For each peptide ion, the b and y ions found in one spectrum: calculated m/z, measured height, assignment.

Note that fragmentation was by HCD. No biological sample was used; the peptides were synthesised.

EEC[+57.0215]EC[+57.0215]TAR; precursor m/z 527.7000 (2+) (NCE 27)
[507.234,100] <y4>
[636.277,78] <y5>
[398.657,75] <y6^2>
[796.308,68] <y6>
[347.204,47] <y3>
[246.156,26] <y2>
[175.119,18] <y1>
[259.092,11] <b2>

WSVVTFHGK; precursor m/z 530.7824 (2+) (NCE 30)
[874.478,100] <y8>
[688.378,95] <y6>
[787.446,83] <y7>
[589.309,66] <y5>
[274.119,45] <b2>
[341.193,37] <y3>
[204.134,18] <y2>
[488.262,17] <y4>
[373.187,10] <b3>
[394.227,6] <y7^2>
[147.113,5] <y1>
[344.692,3] <y6^2>
[437.743,2] <y8^2>
[472.255,2] <b4>

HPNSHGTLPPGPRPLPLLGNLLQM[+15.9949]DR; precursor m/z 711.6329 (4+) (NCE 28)
[678.324,100] <y5>
[565.240,86] <y4>
[1000.559,82] <y18^2>
[366.165,80] <b7^2>
[422.707,67] <b8^2>
[667.375,67] <y18^3>
[884.984,67] <b17^2>
[952.033,65] <y17^2>
[844.406,57] <b8>
[962.472,40] <y8>
[1027.058,35] <b20^2>
[970.037,34] <b19^2>
[779.916,28] <b15^2>
[235.119,23] <b2>
[175.119,22] <y1>
[437.181,19] <y3>
[471.233,19] <b9^2>
[791.408,19] <y6>
[941.526,19] <b18^2>
[903.506,18] <y16^2>
[315.641,17] <b6^2>
[731.322,15] <b7>
[905.451,13] <y7>
[339.666,12] <y5^2>
[647.027,12] <b19^3>
[552.630,11] <b16^3>
[902.822,11] <y25^3>
[287.130,10] <b5^2>
[1075.556,10] <y9>
[590.325,9] <b17^3>
[685.041,9] <b20^3>
[722.736,9] <b21^3>
[290.146,8] <y2>
[628.020,8] <b18^3>
[1083.600,8] <b21^2>
[520.279,7] <b15^3>
[396.208,6] <y6^2>
[573.253,6] <b5>
[436.194,5] <b4>
[1057.101,5] <y19^2>
[283.124,4] <y4^2>
[453.229,4] <y7^2>
[538.282,4] <y9^2>
[1136.136,3] <y21^2>
[349.162,2] <b3>
[481.740,2] <y8^2>
[760.431,2] <b22^3>
[874.996,2] <y15^2>
[1107.625,2] <y20^2>

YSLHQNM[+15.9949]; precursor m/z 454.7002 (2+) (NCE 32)
[166.053,100] <y1>
[745.330,89] <y6>
[545.214,60] <y4>
[251.103,30] <b2>
[408.155,27] <y3>
[658.298,25] <y5>
[501.246,24] <b4>
[629.304,22] <b5>
[743.347,20] <b6>
[280.096,18] <y2>
[373.169,14] <y6^2>

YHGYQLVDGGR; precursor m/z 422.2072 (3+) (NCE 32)
[404.189,100] <y4>
[289.162,79] <y3>
[649.273,34] <b5>
[503.257,33] <y5>
[301.130,31] <b2>
[358.151,18] <b3>
[762.357,17] <b6>
[521.214,13] <b4>
[175.119,12] <y1>
[616.341,8] <y6>
[325.140,4] <b5^2>
[232.140,3] <y2>

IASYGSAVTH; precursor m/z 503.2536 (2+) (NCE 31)
[821.379,100] <y8>
[185.128,88] <b2>
[571.283,82] <y6>
[257.124,65] <y2>
[892.416,47] <y9>
[156.077,36] <y1>
[734.347,32] <y7>
[272.160,23] <b3>
[356.193,16] <y3>
[514.262,16] <y5>
[427.230,12] <y4>
[367.677,6] <y7^2>
[411.193,2] <y8^2>

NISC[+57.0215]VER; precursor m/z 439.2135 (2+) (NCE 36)
[650.293,100] <y5>
[175.119,31] <y1>
[563.261,18] <y4>
[403.230,10] <y3>
[304.162,9] <y2>
[228.134,8] <b2>
[763.377,3] <y6>